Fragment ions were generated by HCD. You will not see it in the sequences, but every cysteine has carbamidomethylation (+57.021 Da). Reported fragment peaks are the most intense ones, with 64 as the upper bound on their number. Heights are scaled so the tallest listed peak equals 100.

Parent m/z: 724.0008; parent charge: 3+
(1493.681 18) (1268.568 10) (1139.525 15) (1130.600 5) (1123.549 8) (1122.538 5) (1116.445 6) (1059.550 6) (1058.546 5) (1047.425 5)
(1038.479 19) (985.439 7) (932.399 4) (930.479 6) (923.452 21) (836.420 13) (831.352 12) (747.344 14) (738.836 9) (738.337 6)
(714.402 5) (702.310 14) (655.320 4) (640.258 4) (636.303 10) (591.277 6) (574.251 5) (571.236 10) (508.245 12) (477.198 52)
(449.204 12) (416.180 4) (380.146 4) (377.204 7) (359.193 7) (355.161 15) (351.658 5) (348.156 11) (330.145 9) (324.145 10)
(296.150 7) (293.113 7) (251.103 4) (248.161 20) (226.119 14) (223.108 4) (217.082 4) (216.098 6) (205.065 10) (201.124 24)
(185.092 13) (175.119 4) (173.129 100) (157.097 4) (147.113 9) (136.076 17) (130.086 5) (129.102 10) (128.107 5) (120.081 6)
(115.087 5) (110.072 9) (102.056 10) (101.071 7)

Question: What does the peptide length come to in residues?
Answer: It contains 19 residues.

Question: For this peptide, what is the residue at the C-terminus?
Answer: The residue is lysine (K).

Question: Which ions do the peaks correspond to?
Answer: {"101.071": "immonium Q", "102.056": "immonium E", "129.102": "y1-H2O", "130.086": "y1-NH3", "136.076": "immonium Y", "147.113": "y1", "157.097": "int(PS-CO)", "173.129": "a2", "185.092": "int(PS)", "201.124": "b2", "216.098": "int(SQ)", "217.082": "int(TD)", "223.108": "int(SY-CO)", "226.119": "int(PQ)", "248.161": "y2", "251.103": "int(SY)", "293.113": "int(YE)", "330.145": "int(PSY-H2O)", "348.156": "int(PSY)", "355.161": "int(EPQ)", "359.193": "y3-H2O", "377.204": "y3", "380.146": "int(SYE)", "477.198": "int(PSYE)", "508.245": "y4", "571.236": "int(PQETD)", "574.251": "int(PSYEP)", "636.303": "y5", "702.310": "int(PSYEPQ)", "738.337": "y13-H2O(2+)", "738.836": "y13-NH3(2+)", "747.344": "y13(2+)", "836.420": "y7", "923.452": "y8", "985.439": "y17(2+)", "1038.479": "y9", "1139.525": "y10", "1268.568": "y11", "1493.681": "y13"}

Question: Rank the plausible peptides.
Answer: SIPSYEPQETDSLSQMETK - very high, 99%

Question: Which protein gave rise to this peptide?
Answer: Periplakin (PPL, O60437), residues 748 to 766.

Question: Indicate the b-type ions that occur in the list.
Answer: b2.

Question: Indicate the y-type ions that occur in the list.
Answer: y1, y2, y3, y4, y5, y7, y8, y9, y10, y11, y13 and y17.